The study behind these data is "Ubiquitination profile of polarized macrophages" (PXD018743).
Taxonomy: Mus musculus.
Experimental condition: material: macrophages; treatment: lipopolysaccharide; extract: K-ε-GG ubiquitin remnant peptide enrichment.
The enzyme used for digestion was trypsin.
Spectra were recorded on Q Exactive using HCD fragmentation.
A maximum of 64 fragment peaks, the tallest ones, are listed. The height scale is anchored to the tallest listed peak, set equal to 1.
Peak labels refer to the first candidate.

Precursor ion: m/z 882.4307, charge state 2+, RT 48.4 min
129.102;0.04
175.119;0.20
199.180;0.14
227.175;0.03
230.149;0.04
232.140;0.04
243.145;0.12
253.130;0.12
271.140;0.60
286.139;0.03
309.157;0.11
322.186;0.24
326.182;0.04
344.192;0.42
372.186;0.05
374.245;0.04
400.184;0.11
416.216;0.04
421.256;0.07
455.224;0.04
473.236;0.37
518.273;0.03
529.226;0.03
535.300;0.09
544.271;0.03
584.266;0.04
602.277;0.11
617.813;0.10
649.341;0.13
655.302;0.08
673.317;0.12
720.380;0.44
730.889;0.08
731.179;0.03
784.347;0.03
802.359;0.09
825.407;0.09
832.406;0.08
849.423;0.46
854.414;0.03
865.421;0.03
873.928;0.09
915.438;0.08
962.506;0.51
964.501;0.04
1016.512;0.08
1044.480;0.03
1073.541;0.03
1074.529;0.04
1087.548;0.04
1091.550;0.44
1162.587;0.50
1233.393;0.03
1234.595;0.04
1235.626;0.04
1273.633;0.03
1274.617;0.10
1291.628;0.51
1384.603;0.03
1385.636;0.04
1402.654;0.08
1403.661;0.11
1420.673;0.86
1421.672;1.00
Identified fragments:
175.119: y1
322.186: y2
421.256: y3
535.300: y4
649.341: y5
720.380: y6
849.423: y7
962.506: y8
1091.550: y9
1162.587: y10
1291.628: y11
1420.673: y12
344.192: b2
473.236: b3
602.277: b4
673.317: b5
802.359: b6
915.438: b7
1044.480: b8
518.273: y4-NH3
1073.541: y9-H2O
1074.529: y9-NH3
1402.654: y12-H2O
326.182: b2-H2O
455.224: b3-H2O
584.266: b4-H2O
655.302: b5-H2O
784.347: b6-H2O
372.186: internal-K(+114.04)E
1403.661: y12-H2O M+1
1421.672: y12 M+1
Possible identities:
1) TK(+114.04)EEAELEANNVFR (high, 99%)
Mods: a diglycine remnant of ubiquitin on K2; Elemental formula: C74H118N22O28; Calculated monoisotopic mass: 1762.8486 Da; Mass error: -1.0 ppm; Backbone bonds with an ion: 12 of 13; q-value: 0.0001; Protein's organism: Mus musculus; Observed mass: 1762.847 Da